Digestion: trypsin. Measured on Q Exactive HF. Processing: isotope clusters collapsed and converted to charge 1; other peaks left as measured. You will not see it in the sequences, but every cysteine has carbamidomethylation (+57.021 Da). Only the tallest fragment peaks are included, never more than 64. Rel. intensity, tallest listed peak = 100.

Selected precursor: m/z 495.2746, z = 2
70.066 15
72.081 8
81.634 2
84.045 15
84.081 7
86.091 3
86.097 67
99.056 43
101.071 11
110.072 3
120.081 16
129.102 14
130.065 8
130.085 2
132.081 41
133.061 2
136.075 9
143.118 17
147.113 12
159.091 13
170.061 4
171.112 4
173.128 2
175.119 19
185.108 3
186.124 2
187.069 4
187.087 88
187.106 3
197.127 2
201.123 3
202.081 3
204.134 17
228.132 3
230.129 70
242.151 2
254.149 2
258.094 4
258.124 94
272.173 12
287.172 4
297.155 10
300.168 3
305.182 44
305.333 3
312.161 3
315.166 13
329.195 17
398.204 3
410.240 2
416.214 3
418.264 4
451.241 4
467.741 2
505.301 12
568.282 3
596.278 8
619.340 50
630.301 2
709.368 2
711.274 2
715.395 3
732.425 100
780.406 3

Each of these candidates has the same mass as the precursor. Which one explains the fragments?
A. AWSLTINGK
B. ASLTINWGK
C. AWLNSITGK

Best fit: C
How many b and y ions match? 4 for A, 2 for B and 8 for C.

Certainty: confident, 99%
Peak identities: 147.11 is y1, 204.13 is y2, 305.18 is y3, 418.26 is y4, 505.30 is y5, 619.34 is y6, 732.43 is y7, 258.12 is b2, 129.10 is y1-H2O, 130.09 is y1-NH3, 186.12 is y2-H2O, 187.11 is y2-NH3, 287.17 is y3-H2O, 201.12 is y4-NH3^2+, 715.40 is y7-NH3, 451.24 is y8-NH3^2+, 230.13 is a2, 202.08 is internal NS, 228.13 is internal LN, 272.17 is internal WL-CO, 297.16 is internal LNS-H2O, 300.17 is internal WL, 315.17 is internal LNS, 416.21 is internal NSIT, 84.08 is immonium K-NH3, 86.10 is immonium L/I, 159.09 is immonium W